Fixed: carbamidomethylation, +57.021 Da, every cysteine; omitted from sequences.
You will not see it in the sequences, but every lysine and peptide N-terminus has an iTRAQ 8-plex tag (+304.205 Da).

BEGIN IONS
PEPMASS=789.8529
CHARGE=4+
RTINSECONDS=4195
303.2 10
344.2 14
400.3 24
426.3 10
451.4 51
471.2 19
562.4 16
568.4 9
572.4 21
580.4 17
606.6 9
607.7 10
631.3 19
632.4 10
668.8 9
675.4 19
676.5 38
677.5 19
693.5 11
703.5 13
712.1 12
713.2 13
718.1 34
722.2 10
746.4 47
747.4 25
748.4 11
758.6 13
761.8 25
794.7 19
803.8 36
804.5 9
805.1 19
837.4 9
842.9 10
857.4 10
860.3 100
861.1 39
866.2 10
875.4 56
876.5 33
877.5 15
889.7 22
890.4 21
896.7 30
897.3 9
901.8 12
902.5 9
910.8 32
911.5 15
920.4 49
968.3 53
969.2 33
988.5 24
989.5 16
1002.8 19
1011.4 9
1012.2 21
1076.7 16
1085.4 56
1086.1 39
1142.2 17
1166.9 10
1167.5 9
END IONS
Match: NYYESHLGSSYITDSM(ox)LEDCAPHF (confident)
Modifications: oxidation on M16; Bond coverage: 14 of 23; Protein: Glycerophosphodiester phosphodiesterase 1 (Gde1, Q9JL55); Order not fixed by the main ion series: N1-L7, G8-S10, H23-F24
Labelled peaks: y2 (303.2) | y3 (400.3) | y4 (471.2) | y5 (631.3) | y6 (746.4) | y7 (875.4) | y8 (988.5) | y9^2 (568.4) | b7^2 (606.6) | b10^2 (722.2) | b11^2 (803.8) | b12^2 (860.3) | b13^2 (910.8) | b14^2 (968.3) | b16^2 (1085.4) | y7-18 or b4-17 (857.4) | y15^2 or b13-18^2 (901.8) | y5+i (632.4) | y6+i (747.4) | y7+i (876.5) | y8+i (989.5)

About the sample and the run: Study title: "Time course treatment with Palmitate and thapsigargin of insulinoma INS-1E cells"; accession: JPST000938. Sample species: Rattus rattus. Recorded for this sample: material: INS-1E insulinoma cells; strain: INS-1E. The digest was prepared with trypsin. The peptide ions were fragmented by CID; the mass spectrometer was LTQ Orbitrap Velos. Fragment masses are of low resolution, good to about 0.5 m/z.